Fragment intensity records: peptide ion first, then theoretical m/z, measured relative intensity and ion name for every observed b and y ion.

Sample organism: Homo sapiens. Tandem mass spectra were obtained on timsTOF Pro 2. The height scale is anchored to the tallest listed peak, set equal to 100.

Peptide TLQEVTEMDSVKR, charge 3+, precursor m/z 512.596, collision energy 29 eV
302.674 53 y5 2+
303.214 54 y2
343.198 43 b3
368.195 74 y6 2+
402.282 58 y3
432.716 51 y7 2+
472.240 40 b4
483.240 54 y8 2+
489.314 100 y4
532.774 39 y9 2+
571.309 42 b5
597.295 49 y10 2+
604.341 61 y5
661.324 53 y11 2+
672.356 44 b6
717.867 71 y12 2+
735.382 57 y6
864.424 99 y7
965.472 54 y8
1064.541 39 y9
1193.583 25 y10

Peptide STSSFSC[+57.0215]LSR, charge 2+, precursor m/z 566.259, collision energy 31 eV
375.235 17 y3
535.266 9 y4
622.298 100 y5
757.282 13 b7
769.366 29 y6
856.398 14 y7
870.366 14 b8
943.430 15 y8
1044.478 25 y9

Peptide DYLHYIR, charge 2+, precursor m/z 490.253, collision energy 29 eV
279.098 51 b2
451.266 67 y3
529.241 45 b4
588.325 100 y4
701.409 61 y5
864.473 15 y6

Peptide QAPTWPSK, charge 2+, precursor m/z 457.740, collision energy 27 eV
234.145 24 y2
297.156 27 b3
331.198 100 y3
398.203 25 b4
517.277 30 y4
618.325 68 y5
715.377 69 y6
768.367 60 b7
786.414 9 y7

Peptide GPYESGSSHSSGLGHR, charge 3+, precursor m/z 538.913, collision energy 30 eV
312.178 9 y2
318.145 4 b3
369.199 9 y3
447.187 12 b4
451.686 16 b9 2+
469.234 18 y9 2+
482.283 10 y4
495.202 12 b10 2+
512.750 19 y10 2+
534.219 4 b5
538.718 11 b11 2+
539.305 36 y5
541.260 29 y11 2+
567.228 12 b12 2+
584.776 100 y12 2+
591.241 16 b6
626.337 12 y6
649.298 94 y13 2+
713.369 48 y7
730.829 26 y14 2+
779.356 12 y15 2+
850.428 14 y8
937.460 9 y9
1024.492 9 y10
1081.513 2 y11
1297.588 12 y13

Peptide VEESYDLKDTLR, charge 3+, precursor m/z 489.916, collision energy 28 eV
288.203 28 y2
316.690 25 y5 2+
389.251 12 y3
445.193 10 b4
504.278 32 y4
512.277 22 y8 2+
540.248 3 b9 2+
555.793 44 y9 2+
608.256 14 b5
620.314 57 y10 2+
632.373 52 y5
684.836 100 y11 2+
723.283 27 b6
745.457 13 y6
860.484 27 y7
1023.547 17 y8
1110.579 16 y9
1239.622 16 y10

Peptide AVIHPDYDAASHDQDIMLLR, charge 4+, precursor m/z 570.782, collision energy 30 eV
288.203 47 y2
401.287 62 y3
421.256 59 b4
518.309 77 b5
532.328 50 y4
570.795 46 y9 2+
614.311 78 y10 2+
633.336 34 b6
639.299 46 b12 2+
645.412 57 y5
649.830 52 y11 2+
685.348 54 y12 2+
742.862 54 y13 2+
760.439 40 y6
760.842 54 b14 2+
796.399 39 b7
818.355 100 b15 2+
824.393 33 y14 2+
888.497 38 y7
911.426 31 b8
930.433 81 y16 2+
998.963 64 y17 2+
1003.524 32 y8
1140.583 15 y9
1298.652 17 y11
1484.716 29 y13

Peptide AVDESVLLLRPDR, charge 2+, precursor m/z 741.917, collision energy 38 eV
286.140 77 b3
415.182 59 b4
502.214 44 b5
601.283 83 b6
656.384 100 y5
714.367 82 b7
769.468 41 y6
882.552 64 y7
940.535 53 b9
1096.636 38 b10
1308.716 20 b12

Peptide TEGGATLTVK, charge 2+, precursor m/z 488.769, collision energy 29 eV
231.098 10 b2
288.119 9 b3
347.229 19 y3
416.178 8 b5
460.313 4 y4
517.225 7 b6
561.361 9 y5
632.398 14 y6
689.419 11 y7
746.441 100 y8
875.483 15 y9

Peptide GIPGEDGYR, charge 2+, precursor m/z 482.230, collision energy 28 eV
395.204 92 y3
454.230 31 b5
510.231 48 y4
639.273 100 y5
696.295 60 y6
789.341 47 b8
793.348 53 y7

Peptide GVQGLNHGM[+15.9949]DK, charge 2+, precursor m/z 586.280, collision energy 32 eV
342.177 63 b4
466.197 100 y4
569.304 80 b6
603.255 98 y5
706.363 55 b7
717.298 66 y6
763.385 89 b8
830.383 75 y7
887.404 80 y8
910.420 68 b9
1015.463 37 y9
1025.447 52 b10

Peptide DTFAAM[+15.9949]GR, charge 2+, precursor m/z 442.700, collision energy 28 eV
364.150 16 b3
379.176 30 y3
435.187 34 b4
450.213 88 y4
506.225 24 b5
521.250 100 y5
668.318 92 y6